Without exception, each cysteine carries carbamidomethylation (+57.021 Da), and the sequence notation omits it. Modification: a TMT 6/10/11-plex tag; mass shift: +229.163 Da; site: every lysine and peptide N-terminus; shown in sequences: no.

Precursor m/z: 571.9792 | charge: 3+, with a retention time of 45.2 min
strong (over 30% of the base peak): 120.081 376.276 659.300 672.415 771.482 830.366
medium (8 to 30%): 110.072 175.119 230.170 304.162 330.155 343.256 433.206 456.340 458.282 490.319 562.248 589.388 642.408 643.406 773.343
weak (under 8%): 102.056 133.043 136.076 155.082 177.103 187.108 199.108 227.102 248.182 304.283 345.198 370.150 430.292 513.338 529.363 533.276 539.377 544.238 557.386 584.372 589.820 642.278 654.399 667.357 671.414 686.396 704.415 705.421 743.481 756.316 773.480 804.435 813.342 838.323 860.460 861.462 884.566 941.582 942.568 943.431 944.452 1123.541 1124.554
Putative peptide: IITDVIGNPEEER (confidence 0.99)
PTMs: only the fixed ones; Formula: C71[13C]4H125N18[15N]O26; Calculated monoisotopic mass: 1712.9148 Da; Bond coverage: 12 of 12; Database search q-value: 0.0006; Protein match: SWI/SNF-related matrix-associated actin-dependent regulator of chromatin subfamily D member 2 (Smarcd2, O54772); Measured neutral mass: 1712.916 Da; Residues whose order the peaks leave open: none
Annotation: b4 (672.415), b5 (771.482), y7 (830.366), y5 (659.300), tag ion (230.170), y5++ (330.155), y1 (175.119), y2 (304.162), b1 (343.256), b2 (456.340), y6 (773.343), y4 (562.248), y3 (433.206), y7-NH3 (813.342), y5-NH3 (642.278), b7 (941.582), b6 (884.566), imm(E) (102.056), y4-H2O (544.238), b3-H2O (539.377), PE internal (227.102), PE-CO internal (199.108), y6-NH3 (756.316), b3 (557.386), b4-H2O (654.399)

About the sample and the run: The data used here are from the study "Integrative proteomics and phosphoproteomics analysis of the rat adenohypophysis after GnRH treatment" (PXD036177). The sample material stems from Rattus norvegicus. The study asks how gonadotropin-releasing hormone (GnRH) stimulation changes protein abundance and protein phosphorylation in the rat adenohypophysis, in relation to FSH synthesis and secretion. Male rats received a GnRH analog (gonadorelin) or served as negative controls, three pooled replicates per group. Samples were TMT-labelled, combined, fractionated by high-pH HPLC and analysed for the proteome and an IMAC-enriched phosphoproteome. Sample details: material: adenohypophysis; multiplexed conditions: negative control and GnRH (gonadorelin) treated. Cleaved with trypsin. Instrument used: Q Exactive HF. Fragmentation used: HCD.